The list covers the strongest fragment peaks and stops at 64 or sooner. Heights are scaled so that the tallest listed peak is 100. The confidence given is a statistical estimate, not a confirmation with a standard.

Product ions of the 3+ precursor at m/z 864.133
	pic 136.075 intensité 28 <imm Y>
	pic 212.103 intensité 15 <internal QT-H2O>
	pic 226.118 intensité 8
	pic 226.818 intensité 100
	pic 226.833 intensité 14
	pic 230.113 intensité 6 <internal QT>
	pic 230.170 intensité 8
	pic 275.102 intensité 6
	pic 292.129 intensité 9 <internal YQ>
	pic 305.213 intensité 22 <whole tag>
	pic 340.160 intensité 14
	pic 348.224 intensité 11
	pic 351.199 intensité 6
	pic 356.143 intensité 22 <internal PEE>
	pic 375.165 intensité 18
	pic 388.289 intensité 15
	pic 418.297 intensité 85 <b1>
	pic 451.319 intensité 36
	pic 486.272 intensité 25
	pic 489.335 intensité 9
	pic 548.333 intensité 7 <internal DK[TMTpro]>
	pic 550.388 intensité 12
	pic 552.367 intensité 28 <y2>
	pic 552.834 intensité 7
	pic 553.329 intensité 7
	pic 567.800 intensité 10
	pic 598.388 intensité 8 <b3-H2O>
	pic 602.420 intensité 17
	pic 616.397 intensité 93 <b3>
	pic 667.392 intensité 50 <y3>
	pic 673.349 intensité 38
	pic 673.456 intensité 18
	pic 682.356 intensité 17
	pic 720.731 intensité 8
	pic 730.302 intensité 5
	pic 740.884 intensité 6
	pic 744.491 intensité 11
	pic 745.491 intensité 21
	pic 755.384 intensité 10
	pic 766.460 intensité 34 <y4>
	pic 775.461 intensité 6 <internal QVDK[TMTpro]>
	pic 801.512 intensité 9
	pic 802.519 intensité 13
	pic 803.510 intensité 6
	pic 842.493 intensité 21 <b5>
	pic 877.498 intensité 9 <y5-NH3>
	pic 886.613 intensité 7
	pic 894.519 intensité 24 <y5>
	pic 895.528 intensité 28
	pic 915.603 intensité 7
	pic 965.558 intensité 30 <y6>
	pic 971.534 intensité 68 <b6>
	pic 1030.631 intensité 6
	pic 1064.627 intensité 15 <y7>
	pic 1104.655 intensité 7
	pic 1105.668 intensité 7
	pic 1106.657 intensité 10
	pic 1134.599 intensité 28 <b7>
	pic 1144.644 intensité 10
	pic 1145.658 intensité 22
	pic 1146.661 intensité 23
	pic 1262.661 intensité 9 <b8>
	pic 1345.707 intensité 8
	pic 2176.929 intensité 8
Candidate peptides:
1. [TMTpro]-LPTPEEYQTYVAQVDK[TMTpro]T [99%]
Calculated mass: 2589.3823 Da | Cleavages seen: 12 of 16 | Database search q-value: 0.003 | Observed mass: 2589.377 Da | Order not fixed by the main ion series: P2-T3, P4-E5, T9-Y10, K16-T17

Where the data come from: Peptides were generated by digestion with trypsin. Note that the instrument was Orbitrap Fusion Lumos.